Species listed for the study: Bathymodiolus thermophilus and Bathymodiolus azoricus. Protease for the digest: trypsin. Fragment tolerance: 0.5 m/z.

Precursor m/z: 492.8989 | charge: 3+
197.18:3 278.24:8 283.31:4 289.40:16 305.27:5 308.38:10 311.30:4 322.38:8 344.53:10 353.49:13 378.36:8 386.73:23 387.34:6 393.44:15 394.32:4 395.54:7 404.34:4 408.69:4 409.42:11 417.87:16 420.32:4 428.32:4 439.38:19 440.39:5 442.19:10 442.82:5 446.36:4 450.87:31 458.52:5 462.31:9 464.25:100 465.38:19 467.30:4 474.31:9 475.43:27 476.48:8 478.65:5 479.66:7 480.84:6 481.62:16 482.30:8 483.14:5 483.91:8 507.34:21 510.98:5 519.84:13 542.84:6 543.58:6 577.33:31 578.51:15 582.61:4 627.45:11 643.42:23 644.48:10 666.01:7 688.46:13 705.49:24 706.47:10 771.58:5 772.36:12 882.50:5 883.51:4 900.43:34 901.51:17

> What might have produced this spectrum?
YFQGFEQLADMK (99%)

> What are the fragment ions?
y2	278.24
a2	283.31
y5++	289.40
b2	311.30
y6++	353.49
b6++	386.73
y3	393.44
y3 13C	394.32
y7++	417.87
b3	439.38
b3 13C	440.39
y4-H2O	446.36
b7++	450.87
y4	464.25
y4 13C	465.38
b8++	507.34
y9++	519.84
b9++	542.84
y5	577.33
y5 13C	578.51
b5	643.42
b5 13C	644.48
b11++	666.01
y6-NH3	688.46
y6	705.49
y6 13C	706.47
b6	772.36
b7-H2O	882.50
b7	900.43
b7 13C	901.51